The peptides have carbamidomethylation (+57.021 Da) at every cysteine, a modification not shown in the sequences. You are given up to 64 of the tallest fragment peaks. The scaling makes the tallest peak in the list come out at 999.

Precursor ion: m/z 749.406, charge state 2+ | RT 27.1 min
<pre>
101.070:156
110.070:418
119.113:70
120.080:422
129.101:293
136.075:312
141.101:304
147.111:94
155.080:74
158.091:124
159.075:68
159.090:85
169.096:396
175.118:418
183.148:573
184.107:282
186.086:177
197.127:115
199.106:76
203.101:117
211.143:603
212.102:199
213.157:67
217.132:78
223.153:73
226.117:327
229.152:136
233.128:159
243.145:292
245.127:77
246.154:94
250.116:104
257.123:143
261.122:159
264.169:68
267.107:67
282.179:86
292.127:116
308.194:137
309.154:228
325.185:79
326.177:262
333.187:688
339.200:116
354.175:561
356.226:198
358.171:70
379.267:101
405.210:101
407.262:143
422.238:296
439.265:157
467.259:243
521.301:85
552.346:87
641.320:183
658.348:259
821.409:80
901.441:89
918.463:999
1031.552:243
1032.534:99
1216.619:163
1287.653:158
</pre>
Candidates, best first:
1) LPAGQLPYPLDSAR (confidence 99%)
Modified residues: none; Chemical formula: C68H108N18O20; Bond coverage: 10 of 13; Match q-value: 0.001; Measured neutral mass: 1496.797 Da
Peak labels:
immonium Q	101.07
immonium Y	136.08
internal-PA-CO	141.10
y1-NH3	158.09
internal-SA	159.08
internal-PA	169.10
y1	175.12
a2	183.15
internal-GQ	186.09
b2	211.14
internal-PAG	226.12
internal-PY-CO	233.13
y2	246.15
internal-AGQ	257.12
internal-PY	261.12
b3-H2O	264.17
b3	282.18
y3	333.19
b4	339.20
internal-PAGQ	354.18
internal-PYP	358.17
a5	439.27
b5	467.26
y6-NH3	641.32
y6	658.35
y7	821.41
y8-NH3	901.44
y8	918.46
y9	1031.55
y11	1216.62
y12	1287.65

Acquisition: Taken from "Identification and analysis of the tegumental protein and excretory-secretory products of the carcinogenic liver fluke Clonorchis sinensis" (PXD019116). Organisms in this study: Rattus norvegicus and Clonorchis sinensis. Proteins in urea lysis buffer were acetone precipitated, reduced, alkylated and trypsin digested, then desalted on Strata X SPE. NanoLC (EASY-nLC 1000, C18) coupled to an LTQ Orbitrap Elite, data-dependent top-20 HCD. Sample details: time: adult stage. Cleaved with trypsin. Instrument for these spectra: LTQ Orbitrap Elite.